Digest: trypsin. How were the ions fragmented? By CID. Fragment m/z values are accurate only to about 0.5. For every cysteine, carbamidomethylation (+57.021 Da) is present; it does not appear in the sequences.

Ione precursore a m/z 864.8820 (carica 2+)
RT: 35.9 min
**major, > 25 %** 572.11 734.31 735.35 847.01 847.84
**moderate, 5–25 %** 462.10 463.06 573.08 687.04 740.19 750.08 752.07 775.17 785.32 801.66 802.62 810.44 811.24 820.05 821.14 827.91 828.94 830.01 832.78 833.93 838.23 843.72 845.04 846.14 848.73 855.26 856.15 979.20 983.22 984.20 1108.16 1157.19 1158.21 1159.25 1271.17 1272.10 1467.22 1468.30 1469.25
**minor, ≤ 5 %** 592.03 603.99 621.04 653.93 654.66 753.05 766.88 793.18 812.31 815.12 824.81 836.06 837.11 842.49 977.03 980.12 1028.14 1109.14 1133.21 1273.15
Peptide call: TCPVYENICTSQEK
Estimated probability: 90%
Backbone bonds with an ion: 6 of 13 | Observed mass: 1727.749 Da
Fragment assignments: 592.03 y5, 752.07 y6, 979.20 y8, 1108.16 y9, 1271.17 y10, 1467.22 y12, 734.31 y12++, 621.04 b5, 750.08 b6, 977.03 b8, 846.14 b7-H2O, 847.01 b7-NH3, 836.06 a7, 753.05 y6 13C, 980.12 y8 13C, 1109.14 y9 13C, 1468.30 y12 13C